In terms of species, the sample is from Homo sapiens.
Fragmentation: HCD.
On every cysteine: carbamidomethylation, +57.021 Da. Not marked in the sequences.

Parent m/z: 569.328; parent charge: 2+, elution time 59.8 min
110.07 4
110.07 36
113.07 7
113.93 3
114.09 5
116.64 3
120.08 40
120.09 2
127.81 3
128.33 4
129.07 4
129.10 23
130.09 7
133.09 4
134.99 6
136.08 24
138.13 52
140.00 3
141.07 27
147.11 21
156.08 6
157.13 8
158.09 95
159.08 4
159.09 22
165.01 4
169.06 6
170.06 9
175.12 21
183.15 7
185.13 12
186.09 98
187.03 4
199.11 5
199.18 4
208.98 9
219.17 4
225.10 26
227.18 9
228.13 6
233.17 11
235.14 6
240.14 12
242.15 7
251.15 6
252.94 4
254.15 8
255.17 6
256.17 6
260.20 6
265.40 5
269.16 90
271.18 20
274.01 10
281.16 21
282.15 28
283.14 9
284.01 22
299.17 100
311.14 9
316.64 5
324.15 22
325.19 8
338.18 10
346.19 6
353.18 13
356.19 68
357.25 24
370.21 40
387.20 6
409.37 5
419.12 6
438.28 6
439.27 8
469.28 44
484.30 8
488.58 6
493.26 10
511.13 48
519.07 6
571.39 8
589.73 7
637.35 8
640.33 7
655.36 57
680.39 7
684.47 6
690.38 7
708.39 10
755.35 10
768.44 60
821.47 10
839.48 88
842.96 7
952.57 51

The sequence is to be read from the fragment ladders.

With m/z 569.328 and charge 2+, the precursor has a neutral mass of 1136.641 Da.

The y ladder begins at 19.018 (water plus a proton) and is read from the C-terminus:
y2 269.16: +250.14 = possibly H + L/I (order not shown)
y3 356.19: +87.03 = S
y4 469.28: +113.09 = L/I
y5 655.36: +186.08 = W
y6 768.44: +113.08 = L/I
y7 839.48: +71.04 = A
y8 952.57: +113.09 = L/I
Last y ion to MH+: 185.08 = possibly A + N, or G + Q (order not shown)

b ions read from the N-terminal end; the starting point is a proton (1.007):
b2 186.09: +185.08 = possibly A + N, or G + Q (order not shown)
b3 299.17: +113.08 = L/I
b4 370.21: +71.04 = A

Reading, N- to C-terminus: [185.08]LALWLS[250.14] (unresolved stretches are given as masses). Any L could be I.

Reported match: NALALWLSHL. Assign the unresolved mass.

NA accounts for the 185.08 gap (calc. 185.080).
HL accounts for the 250.14 gap (calc. 250.143).
The peptide's calculated mass is 1136.634 Da.

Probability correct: 0.99
Annotation: y2+ +HL at 269.16 | y3+ +S at 356.19 | y4+ +L at 469.28 | y5+ +W at 655.36 | y6+ +L at 768.44 | y7+ +A at 839.48 | y8+ +L at 952.57 | b2+ +NA at 186.09 | b3+ +L at 299.17 | b4+ +A at 370.21 | y1-H2O+ at 114.09 | y2-H2O+ at 251.15 | y3-H2O+ at 338.18 | y5-H2O+ at 637.35 | y7-H2O+ at 821.47 | b2-NH3+ at 169.06 | b3-H2O+ at 281.16 | b3-NH3+ at 282.15 | b4-NH3+ at 353.18 | a2+ at 158.09 | a3+ at 271.18 | internal-AL-CO at 157.13 | internal-AL at 185.13 | internal-SH at 225.10 | internal-ALA at 256.17 | internal-WLS at 387.20 | internal-LALW at 484.30 | imm. H at 110.07 | imm. W at 159.09